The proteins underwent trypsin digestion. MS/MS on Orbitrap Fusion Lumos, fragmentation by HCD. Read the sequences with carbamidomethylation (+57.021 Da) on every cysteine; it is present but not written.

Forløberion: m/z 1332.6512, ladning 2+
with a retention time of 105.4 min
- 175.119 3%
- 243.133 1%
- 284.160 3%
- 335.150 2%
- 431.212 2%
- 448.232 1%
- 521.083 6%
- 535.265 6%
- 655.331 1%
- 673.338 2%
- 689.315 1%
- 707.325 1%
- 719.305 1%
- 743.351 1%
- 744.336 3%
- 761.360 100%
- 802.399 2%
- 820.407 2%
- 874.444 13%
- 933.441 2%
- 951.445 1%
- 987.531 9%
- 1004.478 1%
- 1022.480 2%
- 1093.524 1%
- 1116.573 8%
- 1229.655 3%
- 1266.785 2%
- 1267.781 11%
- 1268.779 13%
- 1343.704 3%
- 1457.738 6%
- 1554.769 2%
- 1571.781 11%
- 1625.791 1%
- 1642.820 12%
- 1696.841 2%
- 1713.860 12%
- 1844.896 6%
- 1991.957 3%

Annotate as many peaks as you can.
y1 at 175.12; y2 at 335.15; y3 at 448.23; y4 at 535.27; y6 at 761.36; y7 at 874.44; y8 at 987.53; y9 at 1116.57; y10 at 1229.66; y11 at 1343.70; y12 at 1457.74; y13 at 1571.78; y14 at 1642.82; y15 at 1713.86; y16 at 1844.90; y17 at 1991.96; b6 at 673.34; b7 at 820.41; b8 at 951.45; b9 at 1022.48; b10 at 1093.52; y6-18 at 743.35; y6-17 at 744.34; y13-17 at 1554.77; y14-17 at 1625.79; y15-17 at 1696.84; b3-18 at 284.16; b6-18 at 655.33; b7-18 at 802.40; b8-18 at 933.44; b9-18 at 1004.48; int. LE at 243.13; int. TSLE at 431.21

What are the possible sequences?
LTSLEEFMAANNNLELIPESLCR
Conf.: 99%

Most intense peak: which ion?
The peak at m/z 761.360 is the ion y6, which here means the last 6 residues (PESLCR), charge 1+.

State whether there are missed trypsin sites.
It has none.